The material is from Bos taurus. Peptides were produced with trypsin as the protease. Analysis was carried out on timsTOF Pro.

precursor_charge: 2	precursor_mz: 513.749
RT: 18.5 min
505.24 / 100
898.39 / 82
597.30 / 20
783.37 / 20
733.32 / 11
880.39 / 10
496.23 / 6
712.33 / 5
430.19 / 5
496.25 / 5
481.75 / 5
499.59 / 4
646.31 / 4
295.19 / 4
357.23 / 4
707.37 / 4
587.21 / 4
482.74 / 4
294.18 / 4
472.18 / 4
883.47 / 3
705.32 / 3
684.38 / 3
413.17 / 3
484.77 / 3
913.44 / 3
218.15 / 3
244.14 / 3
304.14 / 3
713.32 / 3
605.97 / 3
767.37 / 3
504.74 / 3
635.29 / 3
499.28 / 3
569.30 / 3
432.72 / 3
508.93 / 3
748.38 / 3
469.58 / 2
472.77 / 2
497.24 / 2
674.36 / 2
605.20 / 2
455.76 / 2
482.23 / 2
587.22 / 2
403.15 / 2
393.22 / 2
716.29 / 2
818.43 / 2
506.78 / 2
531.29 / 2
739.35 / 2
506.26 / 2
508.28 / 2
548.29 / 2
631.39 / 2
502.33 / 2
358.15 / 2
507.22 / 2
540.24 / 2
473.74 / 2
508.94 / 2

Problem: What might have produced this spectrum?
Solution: KDADTW(ox)FK (90%)

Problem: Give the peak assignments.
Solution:
505.24: p-NH3++
898.39: y7
597.30: y4
783.37: y6
733.32: b6
880.39: b7
712.33: y5
430.19: b4
496.25: y3
294.18: y2
705.32: a6
413.17: b4-NH3
504.74: p-H2O++
403.15: DADT internal
716.29: b6-NH3

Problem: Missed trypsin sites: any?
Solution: No cut occurred after K1, so the count is 1.